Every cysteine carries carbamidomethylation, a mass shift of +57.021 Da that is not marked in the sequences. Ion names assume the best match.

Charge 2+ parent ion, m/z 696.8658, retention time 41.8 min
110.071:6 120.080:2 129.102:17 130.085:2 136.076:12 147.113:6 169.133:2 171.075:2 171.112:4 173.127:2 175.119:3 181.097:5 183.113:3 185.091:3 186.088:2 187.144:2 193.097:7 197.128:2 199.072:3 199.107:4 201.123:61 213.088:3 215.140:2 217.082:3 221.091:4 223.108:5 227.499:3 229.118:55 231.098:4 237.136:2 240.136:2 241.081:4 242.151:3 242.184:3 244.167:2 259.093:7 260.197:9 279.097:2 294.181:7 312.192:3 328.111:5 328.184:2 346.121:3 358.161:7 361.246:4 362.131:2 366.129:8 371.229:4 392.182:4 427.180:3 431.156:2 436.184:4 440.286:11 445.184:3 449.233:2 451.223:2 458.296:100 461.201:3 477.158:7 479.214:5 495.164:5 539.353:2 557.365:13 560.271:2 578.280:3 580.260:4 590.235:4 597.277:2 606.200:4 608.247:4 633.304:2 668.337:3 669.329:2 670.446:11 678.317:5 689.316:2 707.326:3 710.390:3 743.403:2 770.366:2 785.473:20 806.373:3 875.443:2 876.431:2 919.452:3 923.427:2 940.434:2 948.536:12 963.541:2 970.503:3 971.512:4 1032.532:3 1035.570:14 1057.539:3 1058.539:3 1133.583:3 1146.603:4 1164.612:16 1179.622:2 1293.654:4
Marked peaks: 147.113 y1 +K; 260.197 y2 +L; 361.246 y3 +T; 458.296 y4 +P; 557.365 y5 +V; 670.446 y6 +L; 785.473 y7 +D; 948.536 y8 +Y; 1035.570 y9 +S; 1164.612 y10 +E; 1293.654 y11 +E; 229.118 b2 +VE; 358.161 b3 +E; 129.102 y1-H2O; 130.085 y1-NH3; 242.184 y2-H2O; 440.286 y4-H2O; 539.353 y5-H2O; 1146.603 y10-H2O; 427.180 b4-H2O; 201.123 a2; 169.133 int. VP-CO; 171.112 int. PT-CO; 181.097 int. PT-H2O; 187.144 int. TL-CO; 197.128 int. VP; 199.072 int. ES-H2O; 199.107 int. PT; 215.140 int. TL; 217.082 int. ES; 231.098 int. EE-CO; 241.081 int. EE-H2O; 259.093 int. EE; 279.097 int. YD; 294.181 int. PTL-H2O; 312.192 int. PTL; 328.111 int. EES-H2O; 328.184 int. DLV; 346.121 int. EES; 366.129 int. SYD; 392.182 int. YDL; 479.214 int. SYDL; 136.076 imm(Y)
Shortlist: {"VEESYDLVPTLK": "firm"}
Monoisotopic mass: 1391.7184 Da | Explained intensity: 73% | Backbone bonds with an ion: 11 of 11 | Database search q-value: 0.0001 | Source protein: Serpin domain-containing protein (LOC107131803, A0A3Q1LMW6) | Protein positions: 289-300 | Measured neutral mass: 1391.717 Da | Order not fixed by the main ion series: none

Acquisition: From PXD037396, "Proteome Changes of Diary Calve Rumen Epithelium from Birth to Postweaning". The sample was prepared from Bos taurus. Experimental condition: strain: Holstein; material: rumen epithelium. The digestion used trypsin. Spectra from Q Exactive HF, fragmentation method HCD.